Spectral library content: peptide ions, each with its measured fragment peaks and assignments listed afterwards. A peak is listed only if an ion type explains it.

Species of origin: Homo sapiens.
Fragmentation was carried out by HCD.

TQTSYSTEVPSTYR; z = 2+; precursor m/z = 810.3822
136.075; 6 imm. Y
175.119; 4 y1
202.119; 3 a2
212.102; 4 b2-H2O
213.087; 3 b2-NH3
230.114; 60 b2
331.162; 12 b3
400.181; 12 b4-H2O
606.289; 5 y5-NH3
623.315; 100 y5
722.386; 30 y6
851.428; 17 y7
952.476; 40 y8
1039.506; 68 y9
1202.578; 27 y10
1289.594; 37 y11
1390.648; 44 y12
Conf.: 99%

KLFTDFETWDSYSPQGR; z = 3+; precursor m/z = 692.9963
120.082; 45 imm. F
136.076; 41 imm. Y
159.092; 76 imm. W
226.120; 5 int PQ
229.130; 20 y4^2
232.141; 6 y2
260.140; 7 int TW-CO
272.646; 5 y5^2
277.119; 7 int FE
288.135; 5 int TW
302.115; 7 int WD
360.201; 5 y3
364.154; 6 int FTD
389.255; 6 b3
403.163; 13 int TWD
440.228; 6 y4-NH3
457.253; 95 y4
527.261; 7 y5-NH3
544.287; 100 y5
605.334; 16 b5
689.341; 5 y6-H2O
707.348; 46 y6
752.399; 5 b6
794.381; 60 y7
881.452; 21 b7
891.402; 9 y8-H2O
909.411; 93 y8
964.476; 16 b8-H2O
982.483; 34 b8
1283.605; 5 b10
1352.623; 13 b11-H2O
Conf.: 99%